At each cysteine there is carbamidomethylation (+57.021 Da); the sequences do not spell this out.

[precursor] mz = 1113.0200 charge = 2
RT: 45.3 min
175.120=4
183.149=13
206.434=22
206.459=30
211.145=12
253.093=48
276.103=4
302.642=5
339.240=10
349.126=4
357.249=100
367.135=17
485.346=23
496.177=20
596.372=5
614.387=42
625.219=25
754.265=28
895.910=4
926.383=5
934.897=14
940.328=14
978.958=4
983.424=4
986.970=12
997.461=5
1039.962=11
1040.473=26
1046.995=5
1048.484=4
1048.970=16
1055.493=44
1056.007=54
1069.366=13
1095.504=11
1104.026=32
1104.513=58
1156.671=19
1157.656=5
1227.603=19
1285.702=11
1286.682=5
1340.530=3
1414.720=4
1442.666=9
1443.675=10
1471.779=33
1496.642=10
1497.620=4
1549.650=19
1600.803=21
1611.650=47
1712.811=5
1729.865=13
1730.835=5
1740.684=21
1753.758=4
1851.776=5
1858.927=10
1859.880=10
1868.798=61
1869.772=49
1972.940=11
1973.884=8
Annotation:
357.25  y3 +PIK
485.35  y4 +K
614.39  y5 +E
1156.67  y10
1285.70  y11 +E
1471.78  y13 +GE
1600.80  y14 +E
1729.87  y15 +E
1858.93  y16 +E
1972.94  y17 +N
986.97  y17++
1055.49  y18++ +H
253.09  b2 +DH
367.14  b3 +N
496.18  b4 +E
625.22  b5 +E
754.27  b6 +E
940.33  b8 +GE
1069.37  b9 +E
1340.53  b12 +TGL
1496.64  b13 +R
1611.65  b14 +D
1740.68  b15 +E
1868.80  b16 +K
934.90  b16++
983.42  b17++ +P
1039.96  b18++ +I
339.24  y3-H2O
596.37  y5-H2O
1712.81  y15-NH3
1047.00  y18-NH3++
349.13  b3-H2O
1851.78  b16-NH3
926.38  b16-NH3++
1104.03  precursor-H2O++
1104.51  precursor-NH3++
183.15  int PI-CO
211.15  int PI
Peptide: DHNEEEGEETGLRDEKPIK, 0.99
Mods: none; Formula: C91H145N27O38; Matched intensity: 71%; Bond coverage: 15 of 18; Organism: Homo sapiens; Observed mass: 2224.025 Da

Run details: Sampled organism(s): Homo sapiens. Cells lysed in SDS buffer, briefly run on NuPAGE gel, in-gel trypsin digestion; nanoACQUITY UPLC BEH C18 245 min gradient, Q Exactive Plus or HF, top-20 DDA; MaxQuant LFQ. The proteins underwent trypsin digestion. Peptide fragmentation: HCD.